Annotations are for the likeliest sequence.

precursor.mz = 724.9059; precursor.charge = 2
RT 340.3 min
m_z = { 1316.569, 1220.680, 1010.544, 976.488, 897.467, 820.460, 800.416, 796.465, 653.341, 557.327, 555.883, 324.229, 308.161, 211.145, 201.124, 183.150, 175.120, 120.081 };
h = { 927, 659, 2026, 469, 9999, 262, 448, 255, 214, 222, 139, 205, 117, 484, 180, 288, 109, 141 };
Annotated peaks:
175.120,y1+
653.341,y5+
800.416,y6+
897.467,y7+
1010.544,y8+
1220.680,y10+
796.465,b7+
308.161,b3-H2O+
201.124,a2+
183.150,internal PL-CO
211.145,internal PL
324.229,internal PLL
120.081,imm F
Putative peptide: EVPLLPFSFMIR
Chance of being right: 99%
Also possible: nothing close
Mods: none
Molecular formula: C70H109N15O16S
Explained intensity: 88%
Backbone bonds with an ion: 6 of 11
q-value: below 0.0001
From protein: Pescadillo homolog (BN1205_091780, B6KF87)
Order not shown by the fragments: E1-V2, P3-L4, S8-I11

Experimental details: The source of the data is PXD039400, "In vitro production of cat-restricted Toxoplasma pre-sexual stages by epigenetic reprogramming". Organisms in this study: Homo sapiens and Toxoplasma gondii RH. The sample: strain: RH AP2XII-1 mAID / AP2XI-2 mAID; material: infected human foreskin fibroblast cells; genotype: AP2XII-1 and AP2XI-2 conditional double knockdown (auxin-inducible degron); treatment: indole-3-acetic acid (AP2 depletion); time: 48 h; medium: DMEM with 10% fetal bovine serum. Cleavage enzyme: trypsin. Spectra from Q Exactive HF.